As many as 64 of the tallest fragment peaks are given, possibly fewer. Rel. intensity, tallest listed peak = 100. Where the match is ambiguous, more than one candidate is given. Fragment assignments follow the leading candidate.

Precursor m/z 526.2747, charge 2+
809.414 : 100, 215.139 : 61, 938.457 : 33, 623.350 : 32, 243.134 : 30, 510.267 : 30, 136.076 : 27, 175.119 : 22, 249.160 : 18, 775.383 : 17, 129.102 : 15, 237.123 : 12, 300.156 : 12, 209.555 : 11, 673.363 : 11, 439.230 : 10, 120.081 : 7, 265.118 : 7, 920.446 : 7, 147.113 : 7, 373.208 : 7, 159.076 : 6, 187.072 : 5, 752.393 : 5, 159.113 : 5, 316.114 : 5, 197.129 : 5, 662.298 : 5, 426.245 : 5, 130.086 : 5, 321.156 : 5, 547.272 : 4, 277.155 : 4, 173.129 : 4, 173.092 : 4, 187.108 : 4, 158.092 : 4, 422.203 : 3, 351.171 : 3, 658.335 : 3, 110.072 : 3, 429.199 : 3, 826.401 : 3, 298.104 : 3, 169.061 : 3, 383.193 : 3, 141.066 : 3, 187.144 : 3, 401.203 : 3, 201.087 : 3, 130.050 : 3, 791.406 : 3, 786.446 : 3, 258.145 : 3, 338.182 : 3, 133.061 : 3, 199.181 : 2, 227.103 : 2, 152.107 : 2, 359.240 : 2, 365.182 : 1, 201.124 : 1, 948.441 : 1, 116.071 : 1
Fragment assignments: 175.119 (y1 +R) | 338.182 (y2 +Y) | 439.230 (y3 +T) | 510.267 (y4 +A) | 623.350 (y5 +I) | 752.393 (y6 +E) | 809.414 (y7 +G) | 938.457 (y8 +E) | 243.134 (b2 +LE) | 300.156 (b3 +G) | 429.199 (b4 +E) | 158.092 (y1-NH3) | 321.156 (y2-NH3) | 422.203 (y3-NH3) | 791.406 (y7-H2O) | 920.446 (y8-H2O) | 215.139 (a2) | 401.203 (a4) | 159.076 (internal EG-CO) | 169.061 (internal EG-H2O) | 173.092 (internal AT) | 187.072 (internal EG) | 237.123 (internal TY-CO) | 265.118 (internal TY) | 298.104 (internal EGE-H2O) | 316.114 (internal EGE) | 136.076 (Imm-Y)
Suggested sequence: LEGEIATYR, 99%
Mods: none | Calculated mass: 1050.5346 Da | Share of listed intensity explained: 71% | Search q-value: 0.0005 | Source protein: Keratin, type I cuticular Ha6 (KRT36, O76013) | Residues: 386-394 | Protein's organism: Homo sapiens | Observed mass: 1050.535 Da | Order taken from the database: none

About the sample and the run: Organisms in this study: Caenorhabditis elegans and Homo sapiens. Conditions of this sample: strain: HEK293; material: cells; genotype: HA::AdipoR2 stable expression; extract: anti-HA immunoprecipitate; method: Q Exactive HF, HCD. Peptides were generated by digestion with trypsin. Fragmentation: HCD.